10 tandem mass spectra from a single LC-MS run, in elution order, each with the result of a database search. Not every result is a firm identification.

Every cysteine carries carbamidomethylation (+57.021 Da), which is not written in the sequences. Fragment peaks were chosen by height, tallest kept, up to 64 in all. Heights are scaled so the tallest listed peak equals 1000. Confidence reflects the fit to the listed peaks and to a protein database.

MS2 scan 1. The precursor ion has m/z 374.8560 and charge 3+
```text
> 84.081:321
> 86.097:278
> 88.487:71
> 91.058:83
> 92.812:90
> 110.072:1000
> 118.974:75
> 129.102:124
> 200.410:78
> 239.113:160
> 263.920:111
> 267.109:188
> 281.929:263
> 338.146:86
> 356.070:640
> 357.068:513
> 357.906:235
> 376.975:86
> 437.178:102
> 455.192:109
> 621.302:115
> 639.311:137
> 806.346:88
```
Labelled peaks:
ion	m/z
b2	239.113
b4	455.192
b6	639.311
y1-H2O	129.102
b4-H2O	437.178
b6-H2O	621.302
internal AHE	338.146
imm(K-NH3)	84.081
imm(L/I)	86.097
imm(H)	110.072
Plausible peptides:
#1 HTSELAHEAK, 0.90
Elemental formula: C47H75N15O17; Species: Bacillus atrophaeus; Residues whose order the peaks leave open: H1-T2, S3-E4, L5-A6, H7-K10

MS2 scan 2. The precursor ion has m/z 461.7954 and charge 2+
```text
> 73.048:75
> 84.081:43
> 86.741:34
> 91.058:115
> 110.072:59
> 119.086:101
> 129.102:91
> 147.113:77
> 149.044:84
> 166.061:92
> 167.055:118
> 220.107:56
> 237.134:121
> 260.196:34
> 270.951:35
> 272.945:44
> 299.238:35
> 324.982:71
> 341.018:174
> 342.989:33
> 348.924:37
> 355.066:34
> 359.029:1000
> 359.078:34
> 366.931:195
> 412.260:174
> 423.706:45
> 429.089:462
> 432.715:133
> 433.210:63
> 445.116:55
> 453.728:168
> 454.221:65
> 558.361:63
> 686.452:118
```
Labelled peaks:
ion	m/z
y1	147.113
y2	260.196
y5	558.361
y6	686.452
y7^2	412.260
b2	237.134
y1-H2O	129.102
imm(K-NH3)	84.081
imm(H)	110.072
Plausible peptides:
#1 VHKGQILK, 0.99
Elemental formula: C42H75N13O10; Species: Bacillus atrophaeus; Residues whose order the peaks leave open: G4-I6

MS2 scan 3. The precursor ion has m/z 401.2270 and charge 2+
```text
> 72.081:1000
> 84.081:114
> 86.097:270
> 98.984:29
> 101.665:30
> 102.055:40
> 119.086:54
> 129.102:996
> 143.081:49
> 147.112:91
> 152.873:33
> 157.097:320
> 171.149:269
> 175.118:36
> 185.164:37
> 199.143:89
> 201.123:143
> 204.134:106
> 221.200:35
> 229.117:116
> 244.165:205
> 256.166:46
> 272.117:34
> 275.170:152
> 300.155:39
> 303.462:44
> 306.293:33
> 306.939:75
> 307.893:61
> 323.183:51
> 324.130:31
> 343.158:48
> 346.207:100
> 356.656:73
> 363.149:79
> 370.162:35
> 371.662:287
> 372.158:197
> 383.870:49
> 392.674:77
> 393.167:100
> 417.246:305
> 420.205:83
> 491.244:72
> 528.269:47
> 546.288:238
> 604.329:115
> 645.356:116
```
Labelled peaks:
ion	m/z
y1	147.112
y2	204.134
y3	275.170
y4	346.207
y5	417.246
y6	546.288
y7	645.356
y7^2	323.183
b2	157.097
b3	256.166
y6-H2O	528.269
a2	129.102
internal AA	143.081
internal VV-CO	171.149
internal VV	199.143
internal VE-CO	201.123
internal VE	229.117
internal VEA	300.155
internal EAAA	343.158
imm(V)	72.081
imm(K-NH3)	84.081
imm(E)	102.055
Plausible peptides:
#1 GVVEAAAGK, 0.99
Elemental formula: C34H60N10O12; Species: Bacillus atrophaeus; Residues whose order the peaks leave open: G1-V2

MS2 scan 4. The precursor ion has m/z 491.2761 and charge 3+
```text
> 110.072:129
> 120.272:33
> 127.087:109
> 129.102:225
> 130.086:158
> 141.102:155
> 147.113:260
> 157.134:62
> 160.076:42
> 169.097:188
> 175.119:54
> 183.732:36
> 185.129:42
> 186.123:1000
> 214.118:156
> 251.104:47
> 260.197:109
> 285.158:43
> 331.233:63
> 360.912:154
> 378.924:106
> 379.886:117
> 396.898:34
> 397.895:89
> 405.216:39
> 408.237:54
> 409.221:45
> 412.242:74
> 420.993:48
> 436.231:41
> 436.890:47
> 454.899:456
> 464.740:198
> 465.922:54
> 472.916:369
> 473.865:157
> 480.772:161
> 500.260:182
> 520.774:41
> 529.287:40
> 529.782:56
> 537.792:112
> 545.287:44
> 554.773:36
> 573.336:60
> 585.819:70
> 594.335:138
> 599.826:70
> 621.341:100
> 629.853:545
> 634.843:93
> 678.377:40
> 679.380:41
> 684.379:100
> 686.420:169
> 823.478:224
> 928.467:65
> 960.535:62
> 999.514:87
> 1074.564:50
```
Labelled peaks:
ion	m/z
y1	147.113
y2	260.197
y3	331.233
y5	573.336
y6	686.420
y7	823.478
y7^2	412.242
y8	960.535
y8^2	480.772
y9^2	537.792
y10^2	594.335
y11^2	629.853
b2	214.118
b3	285.158
y1-H2O	129.102
y1-NH3	130.086
y10-NH3^2	585.819
y11-NH3^2	621.341
a2	186.123
internal AL-CO	157.134
internal AL	185.129
internal ALNH	436.231
imm(H)	110.072
Plausible peptides:
#1 NVALNHHINQALK, 0.99
Elemental formula: C64H106N22O18; Species: Bacillus atrophaeus; Residues whose order the peaks leave open: N1-V2, N9-Q10

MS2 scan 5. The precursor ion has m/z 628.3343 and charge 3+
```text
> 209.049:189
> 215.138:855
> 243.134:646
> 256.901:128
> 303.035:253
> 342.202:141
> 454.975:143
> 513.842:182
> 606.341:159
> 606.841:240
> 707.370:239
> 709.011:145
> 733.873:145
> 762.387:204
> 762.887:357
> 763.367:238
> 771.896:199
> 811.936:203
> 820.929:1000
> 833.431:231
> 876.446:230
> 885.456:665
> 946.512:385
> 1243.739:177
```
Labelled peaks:
ion	m/z
y7	833.431
y8	946.512
y10^2	606.341
y12^2	707.370
y14^2	820.929
y15^2	885.456
b2	243.134
b3	342.202
y13-H2O^2	762.387
y13-NH3^2	762.887
y14-H2O^2	811.936
y15-H2O^2	876.446
a2	215.138
Plausible peptides:
#1 IEVQSDHKLTTQQVEK, 0.90
Elemental formula: C80H135N23O29; Species: Bacillus atrophaeus; Residues whose order the peaks leave open: S5-D6, H7-K8, T10-K16

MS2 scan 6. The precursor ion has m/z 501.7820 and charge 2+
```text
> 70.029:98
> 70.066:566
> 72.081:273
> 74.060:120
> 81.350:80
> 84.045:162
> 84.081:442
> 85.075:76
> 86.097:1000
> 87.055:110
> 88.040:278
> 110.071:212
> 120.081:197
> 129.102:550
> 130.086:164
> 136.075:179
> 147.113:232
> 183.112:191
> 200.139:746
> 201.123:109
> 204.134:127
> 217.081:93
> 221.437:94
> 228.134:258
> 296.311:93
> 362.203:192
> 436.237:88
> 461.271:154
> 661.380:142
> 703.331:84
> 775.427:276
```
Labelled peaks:
ion	m/z
y1	147.113
y3	362.203
y4	461.271
y6	661.380
y7	775.427
b2	228.134
y1-H2O	129.102
y1-NH3	130.086
a1	87.055
a2	200.139
internal SI-H2O	183.112
internal SI	201.123
imm(V)	72.081
imm(T)	74.060
imm(K-NH3)	84.081
imm(L/I)	86.097
Plausible peptides:
#1 NLNSIVTNK, 0.99
Elemental formula: C42H75N13O15; Species: Bacillus atrophaeus; Residues whose order the peaks leave open: N1-L2, S4-I5, T7-N8

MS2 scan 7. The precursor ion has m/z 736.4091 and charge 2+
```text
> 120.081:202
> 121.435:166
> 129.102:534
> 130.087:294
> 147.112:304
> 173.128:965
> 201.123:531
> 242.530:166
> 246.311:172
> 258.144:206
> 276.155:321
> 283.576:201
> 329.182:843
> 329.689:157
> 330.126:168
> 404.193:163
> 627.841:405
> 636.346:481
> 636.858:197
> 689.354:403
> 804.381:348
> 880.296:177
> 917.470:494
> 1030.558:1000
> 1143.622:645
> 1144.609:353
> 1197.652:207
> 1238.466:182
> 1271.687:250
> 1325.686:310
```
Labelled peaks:
ion	m/z
y1	147.112
y2	276.155
y5	689.354
y6	804.381
y7	917.470
y8	1030.558
y9	1143.622
y10	1271.687
y10^2	636.346
b2	201.123
b3	329.182
b11	1325.686
y1-H2O	129.102
y1-NH3	130.087
y2-H2O	258.144
y10-NH3^2	627.841
a2	173.128
Plausible peptides:
#1 TVQLLIDRQEEK, 0.99
Elemental formula: C63H110N18O22; Species: Bacillus atrophaeus; Residues whose order the peaks leave open: T1-V2, R8-E10

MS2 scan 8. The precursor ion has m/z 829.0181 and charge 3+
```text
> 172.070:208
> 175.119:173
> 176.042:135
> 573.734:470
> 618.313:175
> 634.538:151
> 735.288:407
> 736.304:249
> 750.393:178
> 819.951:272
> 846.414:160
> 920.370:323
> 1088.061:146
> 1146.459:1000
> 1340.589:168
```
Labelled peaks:
ion	m/z
y6	735.288
y9	920.370
y11	1146.459
y11^2	573.734
b2	172.070
Plausible peptides:
#1 NGAGGEIGHICCIPEGGAPCNCGK, 0.60

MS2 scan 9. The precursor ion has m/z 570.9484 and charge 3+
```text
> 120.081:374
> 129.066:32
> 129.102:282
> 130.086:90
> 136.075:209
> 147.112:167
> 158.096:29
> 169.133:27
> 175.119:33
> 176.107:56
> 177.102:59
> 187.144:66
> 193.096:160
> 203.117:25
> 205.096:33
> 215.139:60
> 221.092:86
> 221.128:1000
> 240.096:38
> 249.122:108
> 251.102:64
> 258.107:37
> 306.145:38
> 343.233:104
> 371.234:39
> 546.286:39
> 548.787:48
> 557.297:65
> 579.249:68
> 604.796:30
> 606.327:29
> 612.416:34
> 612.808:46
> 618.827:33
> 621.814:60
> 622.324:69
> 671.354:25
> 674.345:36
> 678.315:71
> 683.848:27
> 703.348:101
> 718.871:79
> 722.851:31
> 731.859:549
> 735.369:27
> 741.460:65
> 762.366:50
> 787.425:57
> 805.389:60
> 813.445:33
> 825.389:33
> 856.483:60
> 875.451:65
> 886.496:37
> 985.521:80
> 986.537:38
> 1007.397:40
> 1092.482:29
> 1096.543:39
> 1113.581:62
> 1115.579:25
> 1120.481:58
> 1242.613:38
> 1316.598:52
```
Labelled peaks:
ion	m/z
y1	147.112
y3	343.233
y5	612.416
y6	741.460
y6^2	371.234
y7	856.483
y8	985.521
y9	1113.581
y9^2	557.297
y10	1242.613
y10^2	621.814
y11^2	703.348
y12^2	731.859
y13^2	805.389
b2	249.122
b3	306.145
y1-H2O	129.102
y1-NH3	130.086
y9-NH3^2	548.787
y10-H2O^2	612.808
y12-H2O^2	722.851
a2	221.128
internal FG-CO	177.102
internal GY-CO	193.096
internal FG	205.096
internal GY	221.092
internal EQ-H2O	240.096
internal EQ	258.107
imm(F)	120.081
imm(Y)	136.075
Plausible peptides:
#1 TFGYEQEDERLPVK, 0.99
Elemental formula: C76H115N19O26; Species: Bacillus atrophaeus; Residues whose order the peaks leave open: R10-L11, P12-V13

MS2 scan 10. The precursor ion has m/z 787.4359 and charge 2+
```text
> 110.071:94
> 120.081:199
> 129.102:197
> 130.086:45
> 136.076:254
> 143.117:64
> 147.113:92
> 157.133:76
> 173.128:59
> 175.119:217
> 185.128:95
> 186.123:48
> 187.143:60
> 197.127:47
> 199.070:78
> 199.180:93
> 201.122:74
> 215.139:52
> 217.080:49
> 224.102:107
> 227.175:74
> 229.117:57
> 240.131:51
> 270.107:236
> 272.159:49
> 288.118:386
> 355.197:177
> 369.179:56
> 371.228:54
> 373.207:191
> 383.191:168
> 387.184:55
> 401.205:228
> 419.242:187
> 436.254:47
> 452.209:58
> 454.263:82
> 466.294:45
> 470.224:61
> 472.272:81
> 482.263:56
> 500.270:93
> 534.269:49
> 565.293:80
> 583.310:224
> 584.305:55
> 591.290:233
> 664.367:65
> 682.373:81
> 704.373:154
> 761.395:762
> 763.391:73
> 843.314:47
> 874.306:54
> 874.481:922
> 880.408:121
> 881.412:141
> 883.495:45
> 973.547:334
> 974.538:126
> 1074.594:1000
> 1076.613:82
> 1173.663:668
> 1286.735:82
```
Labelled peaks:
ion	m/z
y1	175.119
y3	419.242
y4	534.269
y5	591.290
y6	704.373
y7	761.395
y8	874.481
y9	973.547
y10	1074.594
y11	1173.663
y12	1286.735
b2	217.080
b3	288.118
b4	401.205
b5	500.270
b2-H2O	199.070
b3-H2O	270.107
b4-H2O	383.191
b5-H2O	482.263
b6-H2O	583.310
b7-H2O	682.373
a4	373.207
a5	472.272
internal AI-CO	157.133
internal VT-CO	173.128
internal AI	185.128
internal VT	201.122
internal DI	229.117
internal SAI	272.159
internal SAIV	371.228
Plausible peptides:
#1 ESAIVTVIGLGDIMR, 0.99
Elemental formula: C68H120N18O22S; Species: Bacillus atrophaeus; Residues whose order the peaks leave open: E1-S2, I13-M14

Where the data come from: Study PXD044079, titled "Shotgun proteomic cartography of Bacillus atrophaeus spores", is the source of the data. Organism(s): Bacillus atrophaeus ATCC 9372. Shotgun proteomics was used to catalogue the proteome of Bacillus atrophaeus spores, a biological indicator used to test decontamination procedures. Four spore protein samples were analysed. Experimental condition: strain: ATCC 9372; material: spores; extract: SDS-PAGE single band, trypsin digest. Cleavage enzyme: trypsin. Mass spectrometer: Q Exactive HF.